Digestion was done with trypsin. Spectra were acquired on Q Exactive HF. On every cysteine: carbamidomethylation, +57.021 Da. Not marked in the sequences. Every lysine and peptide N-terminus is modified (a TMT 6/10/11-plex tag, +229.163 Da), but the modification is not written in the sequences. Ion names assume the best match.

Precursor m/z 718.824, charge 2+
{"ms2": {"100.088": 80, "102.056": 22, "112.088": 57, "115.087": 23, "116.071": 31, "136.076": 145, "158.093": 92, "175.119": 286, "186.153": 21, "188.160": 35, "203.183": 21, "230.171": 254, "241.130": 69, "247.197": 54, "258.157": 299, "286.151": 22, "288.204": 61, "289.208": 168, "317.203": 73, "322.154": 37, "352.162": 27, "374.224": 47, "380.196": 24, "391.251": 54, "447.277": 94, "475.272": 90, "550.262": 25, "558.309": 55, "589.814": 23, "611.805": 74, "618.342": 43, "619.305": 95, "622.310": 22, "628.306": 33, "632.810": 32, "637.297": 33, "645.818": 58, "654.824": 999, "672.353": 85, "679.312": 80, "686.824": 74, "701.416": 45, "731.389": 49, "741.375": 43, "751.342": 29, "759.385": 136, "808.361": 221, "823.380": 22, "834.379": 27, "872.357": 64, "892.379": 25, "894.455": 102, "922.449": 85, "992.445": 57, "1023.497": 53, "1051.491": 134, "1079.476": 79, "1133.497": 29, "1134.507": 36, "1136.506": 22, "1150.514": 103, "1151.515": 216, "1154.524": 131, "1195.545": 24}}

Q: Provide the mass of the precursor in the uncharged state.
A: First m/z − 1.00728, then × 2: 1435.633 Da.

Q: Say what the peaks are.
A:
- y1 +R, 175.119
- y2 +M(ox), 322.154
- b1 +S, 317.203
- b2 +G, 374.224
- b3 +T, 475.272
- b4 +M(ox), 622.310
- b6 +NS, 823.380
- y1-NH3, 158.093
- y2-CH4SO, 258.157
- y4-CH4SO, 550.262
- y5-CH4SO, 637.297
- y6-CH4SO, 751.342
- b4-CH4SO, 558.309
- b5-CH4SO, 672.353
- b6-CH4SO, 759.385
- b7-CH4SO, 922.449
- b8-CH4SO, 1051.491
- a1, 289.208
- a3, 447.277
- precursor-CH4SO++, 686.824
- Imm-E, 102.056
- Imm-R-NH3, 112.088
- Imm-Y, 136.076
- cleaved tag, 230.171

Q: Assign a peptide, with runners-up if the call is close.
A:
1. SGTM(ox)NSYEM(ox)R (confidence 0.99)

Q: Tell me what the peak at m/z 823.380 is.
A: The signal at m/z 823.380 is annotated b6: the first 6 residues (SGTMNS), charge 1+.